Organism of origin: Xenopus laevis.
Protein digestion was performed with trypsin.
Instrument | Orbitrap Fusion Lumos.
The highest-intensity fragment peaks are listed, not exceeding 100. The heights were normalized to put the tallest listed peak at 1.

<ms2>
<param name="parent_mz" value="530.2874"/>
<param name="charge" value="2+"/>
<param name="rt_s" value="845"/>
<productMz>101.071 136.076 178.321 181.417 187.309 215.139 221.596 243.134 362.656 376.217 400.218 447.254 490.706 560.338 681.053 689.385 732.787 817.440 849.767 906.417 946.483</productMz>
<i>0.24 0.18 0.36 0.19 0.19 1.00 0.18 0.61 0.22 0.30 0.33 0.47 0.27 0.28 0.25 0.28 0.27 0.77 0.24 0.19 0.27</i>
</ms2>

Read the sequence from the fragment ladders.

Neutral precursor mass: 1058.560 Da, from m/z 530.2874 at charge 2+.

Reading from the C-terminal end, the y series starts at water plus a proton (19.018):
y? 376.217: +357.199 = residues left unassigned
y? 447.254: +71.037 = A
y? 560.338: +113.084 = L/I
y? 689.385: +129.047 = E
y? 817.440: +128.055 = Q
y? 946.483: +129.043 = E
Between the last y ion and the whole peptide (MH+): 113.08 = L/I

Putting the steps together: LEQELA<gap 357.199>. This is not a full sequence. Read L as L or I.

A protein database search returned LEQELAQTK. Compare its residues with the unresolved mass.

357.199 = QTK (calculated 357.201)
The peptide's calculated mass is 1058.561 Da.

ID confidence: near certain, 99%
Peaks accounted for: {"a_2": 215.139, "y_7": 817.440, "b_2": 243.134, "y_4": 447.254, "y_7-H2O(2+)": 400.218, "y_3": 376.217, "y_6": 689.385, "y_5": 560.338, "y_8": 946.483, "immonium Q": 101.071}